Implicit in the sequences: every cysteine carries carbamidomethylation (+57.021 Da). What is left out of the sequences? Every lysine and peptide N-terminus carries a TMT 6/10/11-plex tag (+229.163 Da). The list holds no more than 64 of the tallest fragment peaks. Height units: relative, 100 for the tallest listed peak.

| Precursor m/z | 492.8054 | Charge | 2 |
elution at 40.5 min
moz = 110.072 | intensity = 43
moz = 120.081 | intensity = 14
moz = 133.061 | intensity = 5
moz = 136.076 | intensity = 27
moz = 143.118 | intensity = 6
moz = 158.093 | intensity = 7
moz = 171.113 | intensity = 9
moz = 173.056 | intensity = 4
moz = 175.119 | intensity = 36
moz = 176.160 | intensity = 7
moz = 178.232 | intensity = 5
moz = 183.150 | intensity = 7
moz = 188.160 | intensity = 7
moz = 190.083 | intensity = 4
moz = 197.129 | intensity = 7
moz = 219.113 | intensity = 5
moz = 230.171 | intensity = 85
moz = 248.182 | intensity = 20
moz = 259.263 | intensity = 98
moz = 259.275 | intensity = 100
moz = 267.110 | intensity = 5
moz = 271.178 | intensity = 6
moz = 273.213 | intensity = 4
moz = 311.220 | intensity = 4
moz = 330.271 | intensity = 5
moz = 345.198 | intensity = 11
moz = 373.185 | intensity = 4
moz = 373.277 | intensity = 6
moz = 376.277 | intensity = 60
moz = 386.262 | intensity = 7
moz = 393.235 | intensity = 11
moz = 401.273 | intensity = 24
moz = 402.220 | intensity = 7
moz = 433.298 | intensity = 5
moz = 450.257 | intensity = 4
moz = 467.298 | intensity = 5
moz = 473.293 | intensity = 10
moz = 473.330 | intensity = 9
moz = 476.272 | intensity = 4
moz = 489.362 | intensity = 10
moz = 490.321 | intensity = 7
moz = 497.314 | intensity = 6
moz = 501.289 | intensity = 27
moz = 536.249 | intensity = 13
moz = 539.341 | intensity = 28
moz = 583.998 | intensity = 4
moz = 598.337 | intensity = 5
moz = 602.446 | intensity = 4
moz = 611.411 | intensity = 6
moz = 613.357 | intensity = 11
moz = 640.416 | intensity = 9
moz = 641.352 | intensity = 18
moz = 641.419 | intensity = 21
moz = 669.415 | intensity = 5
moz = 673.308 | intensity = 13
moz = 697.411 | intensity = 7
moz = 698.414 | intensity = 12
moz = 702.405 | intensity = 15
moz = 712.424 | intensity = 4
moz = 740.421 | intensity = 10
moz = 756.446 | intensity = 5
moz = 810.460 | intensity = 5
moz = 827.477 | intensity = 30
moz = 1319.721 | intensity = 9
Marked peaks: 158.093 (y1-NH3); 175.119 (y1); 230.171 (cleaved tag); 271.178 (y2-NH3); 345.198 (b1); 402.220 (b2); 467.298 (y4-NH3); 473.293 (a3); 501.289 (b3); 598.337 (b4); 640.416 (y6); 669.415 (a5); 697.411 (b5)
Rank 1: N[Deamidated]GVPVLR, probability 80%

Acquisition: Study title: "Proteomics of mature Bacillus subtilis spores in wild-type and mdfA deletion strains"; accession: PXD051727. Biological source: Bacillus subtilis PY79. Experimental condition: strain: PY79; material: mature spores; extract: high pH reversed-phase peptide fraction; fraction: 3. The peptides come from proteins digested with trypsin. Note that the instrument was Orbitrap Fusion.